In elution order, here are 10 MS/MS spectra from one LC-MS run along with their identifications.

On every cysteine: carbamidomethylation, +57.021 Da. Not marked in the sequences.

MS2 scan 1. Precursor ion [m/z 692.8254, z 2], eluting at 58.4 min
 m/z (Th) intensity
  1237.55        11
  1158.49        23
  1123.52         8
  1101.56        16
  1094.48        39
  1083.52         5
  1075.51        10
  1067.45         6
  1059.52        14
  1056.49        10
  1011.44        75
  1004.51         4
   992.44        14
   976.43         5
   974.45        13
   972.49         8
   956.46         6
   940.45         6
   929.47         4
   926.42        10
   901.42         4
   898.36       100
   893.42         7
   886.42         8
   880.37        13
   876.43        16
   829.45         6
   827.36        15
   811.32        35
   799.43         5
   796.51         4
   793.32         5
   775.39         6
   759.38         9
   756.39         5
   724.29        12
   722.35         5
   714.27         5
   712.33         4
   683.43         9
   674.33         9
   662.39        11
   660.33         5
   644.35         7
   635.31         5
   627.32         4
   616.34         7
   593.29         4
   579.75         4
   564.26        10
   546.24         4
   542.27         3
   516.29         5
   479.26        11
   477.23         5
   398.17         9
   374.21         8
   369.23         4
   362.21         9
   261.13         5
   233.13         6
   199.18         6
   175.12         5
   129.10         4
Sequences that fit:
- LLM[Oxidation]LSSCSDGSAK - firm
Peak annotations:
362.21,y4
477.23,y5
564.26,y6
724.29,y7
811.32,y8
898.36,y9
1011.44,y10
1158.49,y11
374.21,b3
129.10,y1-H2O
793.32,y8-H2O
1094.48,y11-CH4SO
199.18,a2
233.13,int LM[Oxidation]-CO
261.13,int LM[Oxidation]

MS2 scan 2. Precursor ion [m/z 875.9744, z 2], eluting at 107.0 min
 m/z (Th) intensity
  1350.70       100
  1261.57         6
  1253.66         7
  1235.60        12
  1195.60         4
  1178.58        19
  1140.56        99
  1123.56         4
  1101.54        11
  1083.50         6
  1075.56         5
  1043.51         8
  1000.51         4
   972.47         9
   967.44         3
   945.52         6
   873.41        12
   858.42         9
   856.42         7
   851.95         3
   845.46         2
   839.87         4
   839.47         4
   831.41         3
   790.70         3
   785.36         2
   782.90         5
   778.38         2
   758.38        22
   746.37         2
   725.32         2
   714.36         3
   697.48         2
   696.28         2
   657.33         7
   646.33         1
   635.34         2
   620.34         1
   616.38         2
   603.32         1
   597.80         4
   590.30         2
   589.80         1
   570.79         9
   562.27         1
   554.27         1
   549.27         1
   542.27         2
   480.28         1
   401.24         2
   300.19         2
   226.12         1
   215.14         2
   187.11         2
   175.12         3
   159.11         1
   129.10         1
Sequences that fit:
- SVLTPLPAVDTPQGAER - firm
Peak annotations:
175.12,y1
657.33,y6
758.38,y7
873.41,y8
972.47,y9
1043.51,y10
1140.56,y11
570.79,y11²⁺
1253.66,y12
1350.70,y13
187.11,b2
300.19,b3
401.24,b4
542.27,y5-H2O
562.27,y11-NH3²⁺
480.28,b5-H2O
159.11,a2
215.14,int LT
226.12,int PQ

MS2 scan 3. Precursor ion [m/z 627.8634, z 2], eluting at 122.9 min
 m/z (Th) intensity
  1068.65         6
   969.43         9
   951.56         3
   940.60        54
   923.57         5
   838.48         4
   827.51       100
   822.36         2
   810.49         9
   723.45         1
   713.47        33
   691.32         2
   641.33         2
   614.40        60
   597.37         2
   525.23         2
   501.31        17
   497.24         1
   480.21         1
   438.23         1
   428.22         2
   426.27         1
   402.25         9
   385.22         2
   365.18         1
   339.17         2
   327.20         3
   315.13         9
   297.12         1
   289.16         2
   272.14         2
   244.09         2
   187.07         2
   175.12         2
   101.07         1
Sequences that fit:
- ADQLNVLVLNR - firm
Peak annotations:
175.12,y1
289.16,y2
402.25,y3
501.31,y4
614.40,y5
713.47,y6
827.51,y7
940.60,y8
1068.65,y9
187.07,b2
315.13,b3
428.22,b4
641.33,b6
272.14,y2-NH3
385.22,y3-NH3
597.37,y5-NH3
810.49,y7-NH3
923.57,y8-NH3
297.12,b3-H2O
525.23,b5-NH3
244.09,int DQ
327.20,int LNV
426.27,int NVLV
101.07,Q immonium

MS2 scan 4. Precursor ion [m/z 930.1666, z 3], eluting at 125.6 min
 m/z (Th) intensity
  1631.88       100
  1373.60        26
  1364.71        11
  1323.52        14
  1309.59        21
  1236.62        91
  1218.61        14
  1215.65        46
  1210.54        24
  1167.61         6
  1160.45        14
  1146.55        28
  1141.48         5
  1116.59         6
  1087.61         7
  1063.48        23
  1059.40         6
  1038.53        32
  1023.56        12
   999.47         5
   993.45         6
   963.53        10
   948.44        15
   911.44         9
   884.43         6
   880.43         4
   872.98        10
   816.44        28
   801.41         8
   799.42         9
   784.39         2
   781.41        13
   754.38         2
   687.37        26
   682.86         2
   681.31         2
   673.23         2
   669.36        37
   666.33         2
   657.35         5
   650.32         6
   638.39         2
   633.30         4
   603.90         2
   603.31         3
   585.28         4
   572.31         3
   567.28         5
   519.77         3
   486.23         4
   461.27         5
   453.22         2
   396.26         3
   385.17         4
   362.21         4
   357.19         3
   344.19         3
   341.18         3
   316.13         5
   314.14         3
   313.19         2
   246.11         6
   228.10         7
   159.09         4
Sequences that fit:
- SASLPTDASLTLPVAKPTPGSQPPADAAK - good
Peak annotations:
572.31,y6
669.36,y7
884.43,y9
1038.53,y11
519.77,y11²⁺
1236.62,y13
1364.71,y14
682.86,y14²⁺
1631.88,y17
816.44,y17²⁺
872.98,y18²⁺
1023.56,y21²⁺
1116.59,y23²⁺
1215.65,y25²⁺
246.11,b3
1218.61,y13-H2O
228.10,b3-H2O
341.18,b4-H2O
314.14,int PTD
385.17,int PTDA
396.26,int PVAK

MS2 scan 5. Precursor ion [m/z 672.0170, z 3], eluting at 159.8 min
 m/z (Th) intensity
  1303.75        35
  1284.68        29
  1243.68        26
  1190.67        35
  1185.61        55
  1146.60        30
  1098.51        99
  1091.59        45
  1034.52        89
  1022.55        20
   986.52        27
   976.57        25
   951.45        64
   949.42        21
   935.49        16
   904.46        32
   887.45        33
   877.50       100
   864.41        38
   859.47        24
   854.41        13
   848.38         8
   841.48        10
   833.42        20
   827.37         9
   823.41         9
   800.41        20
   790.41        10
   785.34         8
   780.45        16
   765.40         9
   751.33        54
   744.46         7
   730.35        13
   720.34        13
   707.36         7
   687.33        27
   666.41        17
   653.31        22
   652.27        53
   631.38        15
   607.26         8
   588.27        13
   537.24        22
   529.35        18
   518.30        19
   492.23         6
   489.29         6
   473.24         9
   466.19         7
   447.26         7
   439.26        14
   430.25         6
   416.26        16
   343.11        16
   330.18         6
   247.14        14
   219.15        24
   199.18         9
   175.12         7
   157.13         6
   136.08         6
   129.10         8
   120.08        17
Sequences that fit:
- LIACSGQVYYDLIAGKDK - good
Peak annotations:
447.26,y4
518.30,y5
631.38,y6
744.46,y7
430.25,y8²⁺
1022.55,y9
1185.61,y10
1284.68,y11
730.35,b7
129.10,y1-H2O
841.48,y8-H2O
199.18,a2
136.08,Y immonium
Probable second peptide in the scan: EACAFAESEEEKLVDVPNHLAVAR [z=4] - y1 175.12, y4 416.26, y5 529.35, y6 666.41, y7 780.45, y8 877.50, y9 976.57, y10 1091.59, y11 1190.67, y12 1303.75

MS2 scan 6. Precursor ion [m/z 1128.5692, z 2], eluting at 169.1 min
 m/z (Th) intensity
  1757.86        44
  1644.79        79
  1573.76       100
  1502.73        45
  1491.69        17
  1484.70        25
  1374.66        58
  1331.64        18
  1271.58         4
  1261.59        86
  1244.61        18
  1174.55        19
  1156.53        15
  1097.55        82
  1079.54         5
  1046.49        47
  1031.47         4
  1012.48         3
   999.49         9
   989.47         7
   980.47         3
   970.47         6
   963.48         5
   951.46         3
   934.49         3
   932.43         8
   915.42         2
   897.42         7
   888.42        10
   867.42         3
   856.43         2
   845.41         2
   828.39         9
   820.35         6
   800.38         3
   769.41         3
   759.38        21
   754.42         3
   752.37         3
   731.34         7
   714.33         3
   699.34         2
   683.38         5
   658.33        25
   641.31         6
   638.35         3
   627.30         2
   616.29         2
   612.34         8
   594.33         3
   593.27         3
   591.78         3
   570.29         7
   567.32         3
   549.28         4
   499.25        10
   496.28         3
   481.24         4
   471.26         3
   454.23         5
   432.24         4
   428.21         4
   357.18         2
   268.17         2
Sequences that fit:
- ALADGALAAQLSQGTETPEAWR - firm
Peak annotations:
432.24,y3
658.33,y5
759.38,y6
888.42,y7
989.47,y8
1046.49,y9
1174.55,y10
1261.59,y11
1374.66,y12
1502.73,y13
1573.76,y14
1644.79,y15
1757.86,y16
428.21,b5
499.25,b6
612.34,b7
683.38,b8
754.42,b9
641.31,y5-NH3
1156.53,y10-H2O
1484.70,y13-H2O
481.24,b6-H2O
594.33,b7-H2O
471.26,a6
357.18,int LADG

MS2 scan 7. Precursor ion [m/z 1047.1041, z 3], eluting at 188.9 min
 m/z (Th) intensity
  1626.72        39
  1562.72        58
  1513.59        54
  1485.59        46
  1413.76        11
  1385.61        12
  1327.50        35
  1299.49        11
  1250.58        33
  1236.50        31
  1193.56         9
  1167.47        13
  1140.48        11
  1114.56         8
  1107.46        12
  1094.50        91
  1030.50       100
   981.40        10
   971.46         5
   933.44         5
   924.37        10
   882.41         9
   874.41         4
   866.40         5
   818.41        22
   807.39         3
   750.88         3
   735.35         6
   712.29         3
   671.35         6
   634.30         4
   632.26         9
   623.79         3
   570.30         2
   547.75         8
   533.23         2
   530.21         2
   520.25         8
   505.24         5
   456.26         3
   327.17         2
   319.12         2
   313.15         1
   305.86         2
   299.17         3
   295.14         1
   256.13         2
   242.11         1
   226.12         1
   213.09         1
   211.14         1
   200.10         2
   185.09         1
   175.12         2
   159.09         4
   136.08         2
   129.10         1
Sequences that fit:
- TRDGSDYEGWCWPGSAGYPDFTNPTM[Oxidation]R - firm
Peak annotations:
175.12,y1
520.25,y4
634.30,y5
735.35,y6
882.41,y7
1094.50,y9
547.75,y9²⁺
1385.61,y12
1626.72,y15
632.26,b6
924.37,b8
981.40,b9
1167.47,b10
1327.50,b11
1513.59,b12
456.26,y4-CH4SO
570.30,y5-CH4SO
671.35,y6-CH4SO
818.41,y7-CH4SO
933.44,y8-CH4SO
1030.50,y9-CH4SO
1193.56,y10-CH4SO
1250.58,y11-CH4SO
1562.72,y15-CH4SO
1485.59,a12
185.09,int PD-CO
213.09,int PD
242.11,int PGS
295.14,int TNP-H2O
313.15,int TNP
533.23,int PGSAGY
136.08,Y immonium
159.09,W immonium

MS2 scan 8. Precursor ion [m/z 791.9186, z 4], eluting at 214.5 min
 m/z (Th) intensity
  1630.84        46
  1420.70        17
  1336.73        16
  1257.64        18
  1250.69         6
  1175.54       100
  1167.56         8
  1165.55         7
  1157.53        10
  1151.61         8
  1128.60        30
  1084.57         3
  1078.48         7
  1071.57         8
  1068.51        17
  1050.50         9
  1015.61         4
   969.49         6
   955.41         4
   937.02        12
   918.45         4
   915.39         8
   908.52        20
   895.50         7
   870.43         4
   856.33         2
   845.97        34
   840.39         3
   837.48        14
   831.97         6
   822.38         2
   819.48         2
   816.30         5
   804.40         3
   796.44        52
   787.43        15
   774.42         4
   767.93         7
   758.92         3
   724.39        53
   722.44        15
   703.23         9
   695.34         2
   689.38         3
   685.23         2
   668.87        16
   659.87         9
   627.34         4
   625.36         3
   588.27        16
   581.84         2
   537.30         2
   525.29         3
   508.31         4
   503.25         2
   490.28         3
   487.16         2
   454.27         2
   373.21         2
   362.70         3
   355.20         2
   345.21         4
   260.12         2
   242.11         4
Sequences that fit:
- HFKPVLPPVFSSPTGVVTVPCNDTDLVNK - firm
Peak annotations:
689.38,y6
804.40,y7
918.45,y8
1078.48,y9
1175.54,y10
588.27,y10²⁺
722.44,b6
819.48,b7
1015.61,b9
508.31,b9²⁺
581.84,b10²⁺
625.36,b11²⁺
1336.73,b12
668.87,b12²⁺
767.93,b14²⁺
796.44,b15²⁺
845.97,b16²⁺
895.50,b17²⁺
1157.53,y10-H2O
659.87,b12-H2O²⁺
758.92,b14-H2O²⁺
787.43,b15-H2O²⁺
937.02,b18-H2O²⁺
355.20,int PTGV
454.27,int PTGVV
487.16,int PCND
703.23,int PCNDTD

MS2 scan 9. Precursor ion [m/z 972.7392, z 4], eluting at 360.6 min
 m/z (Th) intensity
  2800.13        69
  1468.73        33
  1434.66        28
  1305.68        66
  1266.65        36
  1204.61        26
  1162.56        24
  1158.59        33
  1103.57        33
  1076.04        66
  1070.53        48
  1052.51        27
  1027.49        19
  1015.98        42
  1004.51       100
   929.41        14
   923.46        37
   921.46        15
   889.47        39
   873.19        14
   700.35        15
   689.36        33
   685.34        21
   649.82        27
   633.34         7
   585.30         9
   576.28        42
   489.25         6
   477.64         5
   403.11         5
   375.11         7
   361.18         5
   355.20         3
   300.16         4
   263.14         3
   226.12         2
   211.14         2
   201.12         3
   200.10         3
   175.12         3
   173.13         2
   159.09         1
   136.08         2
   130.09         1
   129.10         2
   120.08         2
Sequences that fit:
- EEALKEPAAMVAAVTATVWQQNDETTVDSLLSQGER - good
Peak annotations:
175.12,y1
361.18,y3
576.28,y5
689.36,y6
889.47,y8
1004.51,y9
1103.57,y10
1204.61,y11
1305.68,y12
700.35,b6
1070.53,b10
585.30,b11²⁺
921.46,b9-H2O
1052.51,b10-H2O
173.13,int VT-CO
201.12,int VT
355.20,int KEP
159.09,W immonium

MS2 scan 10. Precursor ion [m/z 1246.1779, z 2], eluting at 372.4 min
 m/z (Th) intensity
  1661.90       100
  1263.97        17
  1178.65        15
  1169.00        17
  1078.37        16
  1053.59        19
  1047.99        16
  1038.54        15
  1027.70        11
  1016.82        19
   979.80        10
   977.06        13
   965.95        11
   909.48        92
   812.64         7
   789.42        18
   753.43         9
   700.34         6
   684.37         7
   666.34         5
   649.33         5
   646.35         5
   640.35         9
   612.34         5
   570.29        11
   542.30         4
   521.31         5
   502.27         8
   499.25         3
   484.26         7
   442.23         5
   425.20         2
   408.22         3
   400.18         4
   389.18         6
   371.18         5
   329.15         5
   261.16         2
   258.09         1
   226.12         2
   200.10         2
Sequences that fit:
- AVAQEAIFPCILGVLPQYIFNK - good
Peak annotations:
261.16,y2
408.22,y3
521.31,y4
684.37,y5
909.48,y7
1178.65,y10
1661.90,y14
499.25,b5
570.29,b6
666.34,b7-NH3
200.10,int AQ
226.12,int PQ
258.09,int PC
329.15,int AQE
389.18,int PQY
400.18,int AQEA
442.23,int QEAI
484.26,int PCIL
502.27,int LPQY
640.35,int PCILGV
649.33,int PQYIF

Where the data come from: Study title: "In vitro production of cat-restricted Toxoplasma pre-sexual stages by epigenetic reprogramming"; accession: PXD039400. Organisms in this study: Homo sapiens and Toxoplasma gondii RH. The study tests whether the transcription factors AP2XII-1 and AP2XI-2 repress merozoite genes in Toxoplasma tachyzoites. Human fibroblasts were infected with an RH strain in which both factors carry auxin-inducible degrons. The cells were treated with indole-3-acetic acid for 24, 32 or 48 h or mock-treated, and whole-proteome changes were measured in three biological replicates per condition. Sample details: strain: RH AP2XII-1 mAID / AP2XI-2 mAID; material: infected human foreskin fibroblast cells; genotype: AP2XII-1 and AP2XI-2 conditional double knockdown (auxin-inducible degron); treatment: indole-3-acetic acid (AP2 depletion); time: 48 h; medium: DMEM with 10% fetal bovine serum. The proteins had been digested by trypsin. Tandem mass spectra were obtained on Q Exactive HF.